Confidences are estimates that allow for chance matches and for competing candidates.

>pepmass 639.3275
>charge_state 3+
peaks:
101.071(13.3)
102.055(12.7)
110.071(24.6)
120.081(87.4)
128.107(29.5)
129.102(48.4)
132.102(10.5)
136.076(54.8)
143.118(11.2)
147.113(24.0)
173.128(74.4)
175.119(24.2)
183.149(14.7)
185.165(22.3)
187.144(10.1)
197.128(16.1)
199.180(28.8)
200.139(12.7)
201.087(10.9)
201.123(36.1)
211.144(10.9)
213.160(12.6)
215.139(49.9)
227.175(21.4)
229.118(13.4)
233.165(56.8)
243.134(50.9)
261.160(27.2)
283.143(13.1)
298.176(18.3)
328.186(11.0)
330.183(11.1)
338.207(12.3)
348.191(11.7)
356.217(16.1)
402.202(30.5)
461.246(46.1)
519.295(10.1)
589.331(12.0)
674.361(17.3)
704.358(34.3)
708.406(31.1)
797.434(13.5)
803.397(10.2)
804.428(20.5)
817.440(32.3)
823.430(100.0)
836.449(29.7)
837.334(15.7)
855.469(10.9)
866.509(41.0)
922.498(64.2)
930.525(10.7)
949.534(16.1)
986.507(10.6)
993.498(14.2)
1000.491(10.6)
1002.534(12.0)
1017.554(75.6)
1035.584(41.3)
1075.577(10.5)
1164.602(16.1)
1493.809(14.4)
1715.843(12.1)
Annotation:
y1+	175.12
y5+	461.25
y7+	674.36
y8+	803.40
y8++	402.20
y11+	1164.60
y15+	1715.84
b2+	201.12
b8+	1000.49
a2+	173.13
imm E	102.06
imm H	110.07
imm F	120.08
Possible peptides: {"SIVWEHFTIENVGAGTR": "90%"}
PTMs: none; Formula: C86H130N24O26; Theoretical neutral mass: 1914.9588 Da; Error: +1.0 ppm; Intensity explained: 24%; Cleavages seen: 7 of 16; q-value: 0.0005; Order not shown by the fragments: S1-I2, V3-H6, F7-T8, N11-V12, G13-T16

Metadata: Source organism: Nicotiana benthamiana. Sample conditions: material: leaf nuclear fractions and isolated Cajal bodies; extract: fluorescence-activated sorted nuclei and particles, crosslink reversed; method: label-free, Orbitrap Exploris 480, top20 HCD; pooled peak list. Enzymatic digestion was performed using trypsin. Where isotope peaks gave a fragment's charge, it was converted to its singly charged m/z.